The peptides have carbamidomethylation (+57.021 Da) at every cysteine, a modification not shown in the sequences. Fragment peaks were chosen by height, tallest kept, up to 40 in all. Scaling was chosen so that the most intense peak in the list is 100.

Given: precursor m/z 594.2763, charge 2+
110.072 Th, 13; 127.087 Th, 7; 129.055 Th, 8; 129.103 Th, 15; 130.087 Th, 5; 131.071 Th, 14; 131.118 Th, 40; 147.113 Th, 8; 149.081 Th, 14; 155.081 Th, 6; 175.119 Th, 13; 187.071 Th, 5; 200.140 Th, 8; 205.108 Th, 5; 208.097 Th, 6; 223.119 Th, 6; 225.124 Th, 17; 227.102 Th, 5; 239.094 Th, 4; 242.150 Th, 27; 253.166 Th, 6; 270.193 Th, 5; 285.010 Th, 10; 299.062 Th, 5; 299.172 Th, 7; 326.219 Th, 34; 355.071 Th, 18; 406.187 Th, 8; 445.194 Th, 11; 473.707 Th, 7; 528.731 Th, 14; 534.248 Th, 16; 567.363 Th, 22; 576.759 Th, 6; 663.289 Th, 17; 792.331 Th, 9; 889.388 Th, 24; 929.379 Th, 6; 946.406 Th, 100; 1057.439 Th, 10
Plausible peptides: {"LQGPEEQCAR": 0.99}
PTMs: only the fixed ones
Elemental formula: C47H78N16O18S
Precursor mass error: -1.7 ppm
Explained intensity: 54%
Bond coverage: 7 of 9
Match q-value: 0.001
Protein match: Neurotrypsin (PRSS12, P56730)
Location: 732-741
Organism: Homo sapiens
Stretches of unproven order: L1-Q2, C8-A9
Fragment matches:
110.072 Th, 13 ?; 127.087 Th, 7 GP-CO internal; 129.055 Th, 8 ?; 129.103 Th, 15 ?; 130.087 Th, 5 ?; 131.071 Th, 14 ?; 131.118 Th, 40 ?; 147.113 Th, 8 ?; 149.081 Th, 14 ?; 155.081 Th, 6 GP internal; 175.119 Th, 13 y1; 187.071 Th, 5 ?; 200.140 Th, 8 ?; 205.108 Th, 5 ?; 208.097 Th, 6 ?; 223.119 Th, 6 ?; 225.124 Th, 17 b2-NH3; 227.102 Th, 5 PE internal; 239.094 Th, 4 ?; 242.150 Th, 27 b2; 253.166 Th, 6 ?; 270.193 Th, 5 ?; 285.010 Th, 10 ?; 299.062 Th, 5 ?; 299.172 Th, 7 b3; 326.219 Th, 34 ?; 355.071 Th, 18 ?; 406.187 Th, 8 y3; 445.194 Th, 11 y7²⁺; 473.707 Th, 7 y8²⁺; 528.731 Th, 14 y9-H2O²⁺; 534.248 Th, 16 y4; 567.363 Th, 22 ?; 576.759 Th, 6 ?; 663.289 Th, 17 y5; 792.331 Th, 9 y6; 889.388 Th, 24 y7; 929.379 Th, 6 y8-NH3; 946.406 Th, 100 y8; 1057.439 Th, 10 y9-NH3

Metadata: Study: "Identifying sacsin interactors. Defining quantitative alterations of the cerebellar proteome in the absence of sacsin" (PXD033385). Species listed for the study: Homo sapiens and Mus musculus. Experimental condition: strain: SH-SY5Y; material: SH-SY5Y cells differentiated into neurons; genotype: SACS knockout; treatment: anti-sacsin immunoprecipitation; extract: sacsin immunoprecipitation eluate; method: Q Exactive HF. Enzyme used for proteolysis: trypsin. The spectra were recorded with HCD fragmentation.